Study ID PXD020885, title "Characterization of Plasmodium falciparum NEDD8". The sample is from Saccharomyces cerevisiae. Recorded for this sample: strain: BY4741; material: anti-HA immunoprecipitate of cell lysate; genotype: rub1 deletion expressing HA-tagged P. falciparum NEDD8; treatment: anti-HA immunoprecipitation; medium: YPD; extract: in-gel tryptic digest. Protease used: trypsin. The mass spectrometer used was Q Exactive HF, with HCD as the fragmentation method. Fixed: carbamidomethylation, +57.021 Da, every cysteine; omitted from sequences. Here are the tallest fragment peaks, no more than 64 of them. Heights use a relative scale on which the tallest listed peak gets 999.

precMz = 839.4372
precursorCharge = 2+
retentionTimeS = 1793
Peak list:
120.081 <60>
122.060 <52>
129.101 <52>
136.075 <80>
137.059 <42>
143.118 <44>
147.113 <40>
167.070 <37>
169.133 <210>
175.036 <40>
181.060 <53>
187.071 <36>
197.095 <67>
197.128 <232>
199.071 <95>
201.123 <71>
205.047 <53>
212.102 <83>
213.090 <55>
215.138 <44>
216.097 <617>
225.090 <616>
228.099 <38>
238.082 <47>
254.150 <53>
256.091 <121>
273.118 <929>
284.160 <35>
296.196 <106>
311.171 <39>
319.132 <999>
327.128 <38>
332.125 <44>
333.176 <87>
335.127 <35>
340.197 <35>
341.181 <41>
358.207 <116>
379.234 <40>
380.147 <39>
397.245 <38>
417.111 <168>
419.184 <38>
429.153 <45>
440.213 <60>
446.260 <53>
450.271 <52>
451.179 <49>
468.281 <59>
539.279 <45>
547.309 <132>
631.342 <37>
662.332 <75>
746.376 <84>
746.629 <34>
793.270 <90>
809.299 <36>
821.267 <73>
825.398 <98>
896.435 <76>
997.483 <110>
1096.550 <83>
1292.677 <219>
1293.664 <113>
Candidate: SQGIPVVTAYDTLGEK
Probability correct: 0.99
Runners-up: none in contention
PTMs: none
Error: -1.4 ppm
Explained intensity: 44%
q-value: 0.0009
Source protein: Long-chain-fatty-acid--CoA ligase 1 (FAA1, P30624)
Precursor neutral mass: 1676.860 Da
Peptide ends: one end was not made by the enzyme
Order taken from the database: S1-Q2, P5-V6, G14-E15
Fragment annotation: y1 147.113 | y3 333.176 | y4 446.260 | y5 547.309 | y6 662.332 | y7 825.398 | y8 896.435 | y9 997.483 | y10 1096.550 | y12 1292.677 | b2 216.097 | b3 273.118 | y1-H2O 129.101 | y8-NH3++ 440.213 | b2-NH3 199.071 | b3-NH3 256.091 | int(PVV) 296.196 | int(YDT) 380.147 | int(PVVT) 397.245 | int(TAYD) 451.179 | int(PVVTA) 468.281 | int(PVVTAY) 631.342 | immonium Y 136.075